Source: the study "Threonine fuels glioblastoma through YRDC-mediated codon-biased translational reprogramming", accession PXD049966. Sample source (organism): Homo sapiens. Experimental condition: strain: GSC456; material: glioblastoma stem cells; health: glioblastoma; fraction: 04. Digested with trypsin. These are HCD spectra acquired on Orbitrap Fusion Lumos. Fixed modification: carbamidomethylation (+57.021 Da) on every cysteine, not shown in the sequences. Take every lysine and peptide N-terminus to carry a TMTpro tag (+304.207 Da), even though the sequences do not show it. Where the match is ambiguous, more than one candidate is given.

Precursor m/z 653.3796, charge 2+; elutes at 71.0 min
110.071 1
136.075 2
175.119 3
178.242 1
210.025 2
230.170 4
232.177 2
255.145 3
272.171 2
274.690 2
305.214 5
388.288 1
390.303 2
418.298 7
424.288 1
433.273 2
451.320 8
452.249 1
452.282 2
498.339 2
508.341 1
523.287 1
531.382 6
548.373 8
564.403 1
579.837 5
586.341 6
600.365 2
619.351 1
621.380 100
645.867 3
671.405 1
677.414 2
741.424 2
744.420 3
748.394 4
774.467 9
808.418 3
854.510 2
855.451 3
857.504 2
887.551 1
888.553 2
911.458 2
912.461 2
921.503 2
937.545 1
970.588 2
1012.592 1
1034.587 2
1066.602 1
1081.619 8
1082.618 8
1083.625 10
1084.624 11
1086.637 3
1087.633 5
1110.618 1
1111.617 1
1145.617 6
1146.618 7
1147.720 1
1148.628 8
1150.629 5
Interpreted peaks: 621.38 [precursor-CH4SO 2+] | 305.21 [cleaved tag] | 255.15 [y(2)-NH3] | 744.42 [b(5)-CH4SO] | 175.12 [y(1)] | 808.42 [b(5)] | 854.51 [y(8)] | 921.50 [b(6)] | 272.17 [y(2)] | 498.34 [y(4)] | 857.50 [b(6)-CH4SO] | 741.42 [y(7)] | 970.59 [b(7)-CH4SO] | 1034.59 [b(7)] | 452.25 [b(1)]
Best match: M[Oxidation]LGGEIIPR (fairly high, 85%)
Chemical formula: C51[13C]7H101N13[15N]2O16S
Calculated monoisotopic mass: 1304.7447 Da
Error: -0.0 ppm
Cleavages seen: 6 of 8
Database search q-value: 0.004
Species: Homo sapiens
Order taken from the database: G3-E5